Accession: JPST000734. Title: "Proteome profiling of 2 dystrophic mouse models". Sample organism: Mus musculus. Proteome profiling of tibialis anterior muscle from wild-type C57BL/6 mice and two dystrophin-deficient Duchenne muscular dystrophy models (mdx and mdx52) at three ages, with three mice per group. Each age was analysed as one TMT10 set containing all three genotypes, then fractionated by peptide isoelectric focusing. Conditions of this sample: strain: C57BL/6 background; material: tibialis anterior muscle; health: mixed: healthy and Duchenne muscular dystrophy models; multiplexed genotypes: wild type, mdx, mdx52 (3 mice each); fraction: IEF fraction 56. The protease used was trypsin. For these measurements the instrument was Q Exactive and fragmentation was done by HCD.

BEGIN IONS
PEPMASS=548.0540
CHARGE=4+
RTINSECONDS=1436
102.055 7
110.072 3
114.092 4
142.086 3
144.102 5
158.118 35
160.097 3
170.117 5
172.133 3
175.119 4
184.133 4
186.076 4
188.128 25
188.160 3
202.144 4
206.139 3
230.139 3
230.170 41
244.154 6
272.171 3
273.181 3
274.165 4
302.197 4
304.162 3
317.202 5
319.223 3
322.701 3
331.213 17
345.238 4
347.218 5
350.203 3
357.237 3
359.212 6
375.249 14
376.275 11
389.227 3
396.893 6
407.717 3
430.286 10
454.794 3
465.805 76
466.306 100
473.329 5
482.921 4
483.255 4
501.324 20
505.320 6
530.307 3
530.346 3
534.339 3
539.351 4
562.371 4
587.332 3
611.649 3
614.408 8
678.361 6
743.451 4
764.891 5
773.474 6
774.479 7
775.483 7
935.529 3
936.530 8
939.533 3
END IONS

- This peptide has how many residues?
  The peptide has 14 residues.

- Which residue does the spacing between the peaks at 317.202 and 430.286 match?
  The step is 113.084; leucine or isoleucine (L/I) has residue mass 113.084 and matches it.

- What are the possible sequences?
  [+229.1629]-SLALEEEQRQDREK[+229.1629] - 99%

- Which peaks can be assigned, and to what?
  230.170 → tag ion
501.324 → b3
331.213 → y3 2+
376.275 → y1
430.286 → b2
614.408 → b4
102.055 → E immonium
396.893 → y7 3+
505.320 → y2
244.154 → y2-H2O 2+
317.202 → b1
473.329 → a3
764.891 → b11 2+
483.255 → y9 3+ iso1
482.921 → y9 3+
743.451 → b5
322.701 → y3-NH3 2+

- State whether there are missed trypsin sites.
  2 in total, after R9 and R12.

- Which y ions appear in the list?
  y1, y2, y3, y7 and y9.

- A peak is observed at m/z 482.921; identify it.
  The peak at m/z 482.921 belongs to y9 3+, i.e. the last 9 residues (EEQRQDREK), charge 3+.

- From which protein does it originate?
  Protein-cysteine N-palmitoyltransferase HHAT-like protein (Hhatl, Q9D1G3), residues 488 to 501.